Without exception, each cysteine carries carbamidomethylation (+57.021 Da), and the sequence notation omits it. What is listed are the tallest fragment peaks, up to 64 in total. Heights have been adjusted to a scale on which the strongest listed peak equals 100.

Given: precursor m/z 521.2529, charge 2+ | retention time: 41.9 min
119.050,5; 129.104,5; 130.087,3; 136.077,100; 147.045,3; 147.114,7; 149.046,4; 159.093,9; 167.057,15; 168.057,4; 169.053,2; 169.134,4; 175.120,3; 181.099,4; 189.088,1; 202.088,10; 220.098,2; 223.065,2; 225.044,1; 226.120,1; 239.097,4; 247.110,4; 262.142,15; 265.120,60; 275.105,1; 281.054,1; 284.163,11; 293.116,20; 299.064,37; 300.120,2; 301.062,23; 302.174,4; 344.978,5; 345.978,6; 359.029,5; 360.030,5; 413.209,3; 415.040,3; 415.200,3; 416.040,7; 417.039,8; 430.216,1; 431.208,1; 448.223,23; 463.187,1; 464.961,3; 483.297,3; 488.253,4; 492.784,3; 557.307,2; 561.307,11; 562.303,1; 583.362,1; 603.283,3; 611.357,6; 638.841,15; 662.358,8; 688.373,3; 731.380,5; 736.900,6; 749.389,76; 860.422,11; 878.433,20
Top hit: YQ(+0.98)STLWDK [high, 99%]
Molecular formula: C48H68N10O16 | Monoisotopic mass: 1040.4815 Da | Error: +9.4 ppm | Cleavages seen: 7 of 7 | From protein: tRNA-dihydrouridine(20) synthase [NAD(P)+]-like (DUS2, Q9NX74) | Location: 410-417 | Species: Homo sapiens | Residues the ladder does not order: none
Marked peaks: 129.104 y1-H2O; 130.087 y1-NH3; 136.077 imm. Y; 147.114 y1; 159.093 imm. W; 189.088 internal ST; 262.142 y2; 265.120 a2; 275.105 b2-H2O; 284.163 internal STL-H2O; 293.116 b2; 302.174 internal STL; 415.200 internal LWD; 430.216 y3-H2O; 431.208 y7-NH3^2; 448.223 y3; 463.187 b4-H2O; 488.253 internal STLW; 561.307 y4; 662.358 y5; 731.380 y6-H2O; 749.389 y6; 860.422 y7-H2O; 878.433 y7

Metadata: Sample source (organism): Homo sapiens. Protease for the digest: trypsin. Spectra were acquired by HCD fragmentation.